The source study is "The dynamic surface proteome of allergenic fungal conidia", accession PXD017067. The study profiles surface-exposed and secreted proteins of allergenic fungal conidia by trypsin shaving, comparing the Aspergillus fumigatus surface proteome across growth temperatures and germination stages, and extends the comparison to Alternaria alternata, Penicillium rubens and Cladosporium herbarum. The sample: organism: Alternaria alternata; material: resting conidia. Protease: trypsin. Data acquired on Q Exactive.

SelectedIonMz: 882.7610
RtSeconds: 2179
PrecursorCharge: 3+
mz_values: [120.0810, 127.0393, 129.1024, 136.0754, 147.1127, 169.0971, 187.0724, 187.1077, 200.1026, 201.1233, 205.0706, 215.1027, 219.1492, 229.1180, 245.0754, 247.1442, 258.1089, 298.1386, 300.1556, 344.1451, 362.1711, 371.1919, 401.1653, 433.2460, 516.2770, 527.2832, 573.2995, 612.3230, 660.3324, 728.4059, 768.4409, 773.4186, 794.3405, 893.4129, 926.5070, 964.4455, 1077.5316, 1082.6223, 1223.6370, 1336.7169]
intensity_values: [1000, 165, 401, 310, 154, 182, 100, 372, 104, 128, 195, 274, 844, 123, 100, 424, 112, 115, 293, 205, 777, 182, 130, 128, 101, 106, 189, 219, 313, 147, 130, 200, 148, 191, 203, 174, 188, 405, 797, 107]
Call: FVDVEYNDEGAALPAESASHNVALK - strong
Modified residues: none
Molecular formula: C116H176N30O41
Calculated monoisotopic mass: 2645.2609 Da
Mass error: +0.1 ppm
Intensity explained: 69%
Bond coverage: 7 of 24
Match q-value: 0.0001
Observed mass: 2645.261 Da
Peptide ends: one end was not made by the enzyme
Peak identities:
120.0810,immonium F
219.1492,a2
1223.6370,y12
362.1711,b3
247.1442,b2
129.1024,y1-H2O
187.1077,VD-CO internal
136.0754,immonium Y
215.1027,VD internal
612.3230,y12++
344.1451,DVE internal
926.5070,y9
169.0971,PA internal
147.1127,y1
768.4409,y7
201.1233,VE-CO internal
229.1180,VE internal
298.1386,PAE internal
258.1089,EGA internal
1336.7169,y13
200.1026,GAA internal
245.0754,DE internal
187.0724,EG internal